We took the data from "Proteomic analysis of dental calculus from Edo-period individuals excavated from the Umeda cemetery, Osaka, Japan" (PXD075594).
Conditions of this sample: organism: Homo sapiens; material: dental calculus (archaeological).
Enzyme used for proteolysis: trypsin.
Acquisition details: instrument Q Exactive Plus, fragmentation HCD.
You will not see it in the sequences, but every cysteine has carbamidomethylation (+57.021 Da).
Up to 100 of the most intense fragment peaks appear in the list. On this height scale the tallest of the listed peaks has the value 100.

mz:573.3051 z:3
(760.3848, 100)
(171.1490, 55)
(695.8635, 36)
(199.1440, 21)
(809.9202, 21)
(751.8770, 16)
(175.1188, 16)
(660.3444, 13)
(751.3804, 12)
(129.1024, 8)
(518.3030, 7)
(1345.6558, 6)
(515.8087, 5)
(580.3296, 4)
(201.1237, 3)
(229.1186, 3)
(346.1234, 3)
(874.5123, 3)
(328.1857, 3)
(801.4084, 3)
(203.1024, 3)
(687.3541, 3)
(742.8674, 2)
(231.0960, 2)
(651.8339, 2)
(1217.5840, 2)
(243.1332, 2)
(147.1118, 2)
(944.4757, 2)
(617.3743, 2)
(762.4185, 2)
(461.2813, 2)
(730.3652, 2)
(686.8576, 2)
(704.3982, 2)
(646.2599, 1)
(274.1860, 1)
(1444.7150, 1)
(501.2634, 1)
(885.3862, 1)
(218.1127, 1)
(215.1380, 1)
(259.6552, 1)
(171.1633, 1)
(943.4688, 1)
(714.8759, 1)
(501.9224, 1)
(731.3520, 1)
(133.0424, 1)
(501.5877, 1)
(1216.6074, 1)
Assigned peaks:
147.1118 y(1)
461.2813 y(4)
518.3030 y(5)
259.6552 y(5)^2
617.3743 y(6)
704.3982 y(7)
874.5123 y(9)
515.8087 y(10)^2
580.3296 y(11)^2
660.3444 y(12)^2
695.8635 y(13)^2
760.3848 y(14)^2
809.9202 y(15)^2
199.1440 b(2)
328.1857 b(3)
129.1024 y(1)-H2O
651.8339 y(12)-NH3^2
686.8576 y(13)-H2O^2
687.3541 y(13)-NH3^2
751.3804 y(14)-H2O^2
751.8770 y(14)-NH3^2
801.4084 y(15)-NH3^2
171.1490 a(2)
201.1237 VE-CO internal
229.1186 VE internal
133.0424 imm(C(cam))
Hits:
1. VVEACERLGSVGSARK (0.99)
Modifications: only the fixed ones
Chemical formula: C70H124N24O24S
Calculated monoisotopic mass: 1716.8941 Da
Precursor error: -0.4 ppm
Matched intensity: 85%
Stretches of unproven order: L8-G9, S13-R15